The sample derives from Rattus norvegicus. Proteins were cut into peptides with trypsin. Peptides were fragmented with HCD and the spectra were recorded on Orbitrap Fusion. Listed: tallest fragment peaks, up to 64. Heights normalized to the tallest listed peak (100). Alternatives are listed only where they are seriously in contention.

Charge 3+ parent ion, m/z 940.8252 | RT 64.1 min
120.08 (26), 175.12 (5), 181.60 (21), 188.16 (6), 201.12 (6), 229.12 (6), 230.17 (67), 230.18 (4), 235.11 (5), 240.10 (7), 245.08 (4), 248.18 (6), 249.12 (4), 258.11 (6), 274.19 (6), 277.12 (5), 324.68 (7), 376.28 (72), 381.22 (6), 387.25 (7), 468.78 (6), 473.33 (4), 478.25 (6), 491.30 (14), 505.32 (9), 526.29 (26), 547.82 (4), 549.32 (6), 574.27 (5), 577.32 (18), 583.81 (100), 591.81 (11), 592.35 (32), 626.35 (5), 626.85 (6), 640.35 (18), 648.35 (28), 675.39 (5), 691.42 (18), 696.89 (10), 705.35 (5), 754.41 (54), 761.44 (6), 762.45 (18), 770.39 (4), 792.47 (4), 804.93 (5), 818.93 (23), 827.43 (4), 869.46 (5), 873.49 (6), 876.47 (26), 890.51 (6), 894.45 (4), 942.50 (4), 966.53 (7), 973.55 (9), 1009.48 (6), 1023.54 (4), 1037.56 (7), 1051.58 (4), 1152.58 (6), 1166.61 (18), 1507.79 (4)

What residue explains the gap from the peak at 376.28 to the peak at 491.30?
The gap is 115.02, which matches aspartate (D), residue mass 115.03.

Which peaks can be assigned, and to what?
y1 +K(tmt) 376.28, y2 +D 491.30, y3 +T 592.35, y4 +V 691.42, y5 +A 762.45, y6 +Q 890.51, b3++ +(tmt)-GK(tmt)E 387.25, b4++ +Y 468.78, b5 +D 1051.58, b5++ 526.29, b6 +D 1166.61, b6++ 583.81, b7++ +L 640.35, b8++ +L 696.89, b9 +D 1507.79, b9++ 754.41, b10++ +E 818.93, y6-NH3 873.49, y7-CH4SO 973.55, VT internal 201.12, DL internal 229.12, DE internal 245.08, EF-CO internal 249.12, EF internal 277.12, immonium F 120.08, tag ion 230.17

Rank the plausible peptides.
1. (tmt)-GK(tmt)EYDDLLDEFM(ox)QAVTDK(tmt) | confident

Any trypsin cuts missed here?
Count: 1. Location: after K2.

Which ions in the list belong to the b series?
b3, b4, b5, b6, b7, b8, b9 and b10.

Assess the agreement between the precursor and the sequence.
The calculated m/z comes out at 940.8242, for an error of +1.1 ppm.

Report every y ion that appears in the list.
y1, y2, y3, y4, y5 and y6.